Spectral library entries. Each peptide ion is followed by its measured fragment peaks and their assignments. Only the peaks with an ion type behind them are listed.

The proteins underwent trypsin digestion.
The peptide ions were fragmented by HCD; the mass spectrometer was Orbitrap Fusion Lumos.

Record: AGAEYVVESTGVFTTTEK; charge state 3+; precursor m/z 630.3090
#1 m=200.102;h=0.208 b3
#2 m=329.144;h=0.311 b4
#3 m=478.251;h=0.214 y4
#4 m=591.275;h=0.369 b6
#5 m=690.344;h=0.253 b7
#6 m=726.365;h=1.000 y6
#7 m=825.434;h=0.228 y7
#8 m=882.454;h=0.822 y8
Estimated probability: 99%

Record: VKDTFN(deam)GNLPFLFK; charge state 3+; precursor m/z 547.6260
#1 m=147.112;h=0.095 y1
#2 m=217.133;h=0.057 PF-CO internal
#3 m=245.127;h=0.186 PF internal
#4 m=287.097;h=0.052 N(deam)GN internal
#5 m=294.180;h=0.164 y2
#6 m=326.195;h=0.208 y5 2+
#7 m=358.211;h=0.217 LPF internal
#8 m=382.738;h=0.040 y6 2+
#9 m=407.264;h=0.208 y3
#10 m=505.278;h=0.066 PFLF internal
#11 m=554.332;h=0.213 y4
#12 m=591.315;h=0.082 b5
#13 m=651.384;h=1.000 y5
#14 m=706.334;h=0.060 b6
#15 m=771.409;h=0.037 y13 2+
#16 m=877.400;h=0.424 b8
#17 m=878.506;h=0.069 y7
#18 m=990.485;h=0.042 b9
#19 m=1033.532;h=0.044 y9-NH3
#20 m=1034.529;h=0.047 y9-NH3 iso1
#21 m=1050.554;h=0.050 y9
#22 m=1051.561;h=0.058 y9 iso1
Estimated probability: 98%